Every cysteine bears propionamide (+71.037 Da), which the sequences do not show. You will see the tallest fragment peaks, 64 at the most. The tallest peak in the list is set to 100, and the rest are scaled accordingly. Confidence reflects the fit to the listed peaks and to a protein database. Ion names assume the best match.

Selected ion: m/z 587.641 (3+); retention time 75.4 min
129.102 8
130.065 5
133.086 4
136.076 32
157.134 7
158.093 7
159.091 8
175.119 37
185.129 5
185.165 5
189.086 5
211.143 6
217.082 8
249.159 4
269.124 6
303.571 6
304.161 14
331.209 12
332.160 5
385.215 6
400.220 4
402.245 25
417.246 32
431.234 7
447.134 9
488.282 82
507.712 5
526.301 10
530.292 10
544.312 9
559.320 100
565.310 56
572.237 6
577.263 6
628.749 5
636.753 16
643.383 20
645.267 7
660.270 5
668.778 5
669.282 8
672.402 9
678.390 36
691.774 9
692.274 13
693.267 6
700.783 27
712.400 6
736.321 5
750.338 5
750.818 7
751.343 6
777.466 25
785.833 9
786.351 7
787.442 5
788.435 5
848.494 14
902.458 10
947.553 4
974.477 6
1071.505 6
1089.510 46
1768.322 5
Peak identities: y1 = 175.119, y2 = 304.161, y3 = 417.246, y4 = 488.282, y5 = 559.320, y6 = 672.402, y8 = 902.458, b2 = 211.143, b5 = 544.312, b6 = 643.383, b9 = 974.477, b10 = 1089.510, y1-NH3 = 158.093, y3-NH3 = 400.220, y7-H2O++ = 385.215, b5-H2O = 526.301, b7-H2O = 712.400, b10-H2O = 1071.505, LA-CO internal = 157.134, LA internal = 185.129, SE-CO internal = 189.086, SE internal = 217.082, PFS internal = 332.160, SEDD internal = 447.134
Interpretation: LPFSVVSEDDLAALER 99%
Share of listed intensity explained: 50%
Protein: D-2-hydroxyglutarate dehydrogenase, mitochondrial (D2HGDH, Q1JPD3)
Location: 80-95
Protein's organism: Bos taurus
Neutral mass: 1759.901 Da
Order taken from the database: L1-P2, F3-V5, S7-E8

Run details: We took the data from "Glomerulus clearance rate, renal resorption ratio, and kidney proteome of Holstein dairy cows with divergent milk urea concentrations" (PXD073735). Taxonomy: Bos taurus. Experimental condition: strain: German Holstein; material: kidney cortex and medulla; medium: total mixed ration, 15% crude protein. The digest was prepared with trypsin. Mass spectrometer used: Q Exactive HF.